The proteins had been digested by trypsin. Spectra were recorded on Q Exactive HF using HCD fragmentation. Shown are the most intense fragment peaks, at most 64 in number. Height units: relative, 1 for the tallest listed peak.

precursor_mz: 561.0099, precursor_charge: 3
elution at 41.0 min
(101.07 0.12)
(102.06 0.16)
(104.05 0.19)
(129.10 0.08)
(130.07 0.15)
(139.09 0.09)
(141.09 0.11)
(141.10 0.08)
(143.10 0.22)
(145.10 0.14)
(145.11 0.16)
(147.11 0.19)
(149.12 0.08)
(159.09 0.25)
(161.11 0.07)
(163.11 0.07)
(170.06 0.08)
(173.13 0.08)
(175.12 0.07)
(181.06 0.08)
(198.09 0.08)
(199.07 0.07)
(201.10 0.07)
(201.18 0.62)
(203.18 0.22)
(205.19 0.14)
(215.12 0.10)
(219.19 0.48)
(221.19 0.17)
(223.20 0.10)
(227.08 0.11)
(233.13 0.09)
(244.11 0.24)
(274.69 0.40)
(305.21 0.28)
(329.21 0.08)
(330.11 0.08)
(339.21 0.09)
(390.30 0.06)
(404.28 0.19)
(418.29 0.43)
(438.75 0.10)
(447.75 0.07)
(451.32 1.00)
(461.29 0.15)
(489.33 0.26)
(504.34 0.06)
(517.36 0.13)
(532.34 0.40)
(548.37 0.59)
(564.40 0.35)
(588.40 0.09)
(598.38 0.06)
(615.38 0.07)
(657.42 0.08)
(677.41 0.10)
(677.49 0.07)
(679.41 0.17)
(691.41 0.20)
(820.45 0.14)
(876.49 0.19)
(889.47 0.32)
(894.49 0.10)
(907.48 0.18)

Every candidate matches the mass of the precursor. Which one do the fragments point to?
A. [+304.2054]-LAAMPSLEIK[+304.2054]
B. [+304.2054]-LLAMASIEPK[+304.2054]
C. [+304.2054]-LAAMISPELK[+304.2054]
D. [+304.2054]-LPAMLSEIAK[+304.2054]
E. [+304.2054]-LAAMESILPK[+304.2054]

Best fit: E

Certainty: confident
Fragment matches:
  451.32 y1
  548.37 y2
  274.69 y2 2+
  418.29 b1
  489.33 b2
  691.41 b4
  820.45 b5
  907.48 b6
  889.47 b6-H2O
  390.30 a1
  102.06 Imm-E
  104.05 Imm-M
  305.21 cleaved tag